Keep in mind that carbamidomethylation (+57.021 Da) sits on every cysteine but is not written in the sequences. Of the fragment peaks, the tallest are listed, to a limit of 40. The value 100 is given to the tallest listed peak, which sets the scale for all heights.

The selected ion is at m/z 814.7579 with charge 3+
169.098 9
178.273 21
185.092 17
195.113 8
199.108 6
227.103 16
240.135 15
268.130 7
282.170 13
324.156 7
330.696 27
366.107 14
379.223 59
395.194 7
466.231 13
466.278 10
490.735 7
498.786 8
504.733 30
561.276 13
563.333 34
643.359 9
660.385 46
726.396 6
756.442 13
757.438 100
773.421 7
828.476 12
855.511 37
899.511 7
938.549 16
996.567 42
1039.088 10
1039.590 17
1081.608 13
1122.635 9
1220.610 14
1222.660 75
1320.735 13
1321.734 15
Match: SPT[Phospho]PPPTLHLVPEPAAPPPPPPR
Confidence in the match: 0.70
Lower-ranked matches: S[Phospho]PTPPPTLHLVPEPAAPPPPPPR (0.30)
Peak identities under the best match: internal-PA at 169.098, b2 at 185.092, internal-PP at 195.113, internal-PT at 199.108, internal-PE at 227.103, internal-PAA at 240.135, b3-H3PO4 at 268.130, y5²⁺ at 282.170, internal-PEP at 324.156, y6²⁺ at 330.696, b3 at 366.107, y7²⁺ at 379.223, internal-PEPA at 395.194, internal-PEPAA at 466.231, y4 at 466.278, y10²⁺ at 498.786, b9²⁺ at 504.733, b10²⁺ at 561.276, y5 at 563.333, y6-NH3 at 643.359, y6 at 660.385, y7 at 757.438, b8-H3PO4 at 773.421, y8 at 828.476, y9 at 899.511, y10 at 996.567, y20²⁺ at 1039.088, y20²⁺ isotope at 1039.590, b11-H3PO4 at 1122.635, b11 at 1220.610, y12 at 1222.660, y13 at 1321.734

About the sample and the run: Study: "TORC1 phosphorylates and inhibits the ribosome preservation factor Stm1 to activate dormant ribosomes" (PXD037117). Organisms in this study: Saccharomyces cerevisiae and Homo sapiens. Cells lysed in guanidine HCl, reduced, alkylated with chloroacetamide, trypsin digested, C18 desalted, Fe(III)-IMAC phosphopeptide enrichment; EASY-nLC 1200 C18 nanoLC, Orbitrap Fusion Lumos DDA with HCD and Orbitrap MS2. Experimental condition: extract: phosphopeptides (Fe(III)-IMAC enrichment). The data come from Orbitrap Fusion Lumos.